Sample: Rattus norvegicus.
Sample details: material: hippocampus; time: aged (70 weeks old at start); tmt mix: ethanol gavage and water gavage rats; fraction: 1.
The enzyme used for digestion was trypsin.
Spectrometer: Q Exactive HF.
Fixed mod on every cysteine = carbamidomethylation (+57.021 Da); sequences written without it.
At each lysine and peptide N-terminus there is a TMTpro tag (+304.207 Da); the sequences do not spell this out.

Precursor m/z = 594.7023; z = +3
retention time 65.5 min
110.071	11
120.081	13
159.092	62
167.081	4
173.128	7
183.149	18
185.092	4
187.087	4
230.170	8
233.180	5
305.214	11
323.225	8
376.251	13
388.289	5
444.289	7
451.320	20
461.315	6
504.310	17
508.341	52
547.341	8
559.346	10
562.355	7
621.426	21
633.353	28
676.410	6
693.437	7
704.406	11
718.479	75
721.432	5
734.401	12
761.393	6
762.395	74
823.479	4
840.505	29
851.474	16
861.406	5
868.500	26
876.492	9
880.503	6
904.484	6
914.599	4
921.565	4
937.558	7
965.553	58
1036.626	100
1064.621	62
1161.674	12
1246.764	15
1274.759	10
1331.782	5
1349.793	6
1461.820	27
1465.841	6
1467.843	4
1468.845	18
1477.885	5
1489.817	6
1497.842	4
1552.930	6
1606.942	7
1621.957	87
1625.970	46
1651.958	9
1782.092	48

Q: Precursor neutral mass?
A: Evaluating 3 × (m/z − 1.00728) gives 1781.085 Da.

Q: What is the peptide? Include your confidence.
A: RPYFPVPIGK
Est. probability: 99%

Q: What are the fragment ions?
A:
a_6+: 1036.63
y_4+: 718.48
b_6+: 1064.62
b_5+: 965.55
y_2+: 508.34
p+: 1782.09
a_4+: 840.51
b_4+: 868.50
y_3+: 621.43
y_1+: 451.32
b_4-NH3+: 851.47
a_8+: 1246.76
imm F: 120.08
b_7+: 1161.67
b_3-NH3+: 704.41
tag ion: 305.21
b_8+: 1274.76
a_3+: 693.44
a_5+: 937.56
b_1+: 461.32
b_3+: 721.43
b_9+: 1331.78
y_6+: 914.60

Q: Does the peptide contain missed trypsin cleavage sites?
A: The peptide contains none.

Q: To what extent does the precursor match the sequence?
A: Expected m/z 594.7022; deviation +0.1 ppm.

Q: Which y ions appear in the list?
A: y1, y2, y3, y4 and y6.

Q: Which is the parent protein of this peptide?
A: Complement factor H (Cfh, Q91YB6), residues 342 to 351; it is shared, with other genes numbering 1.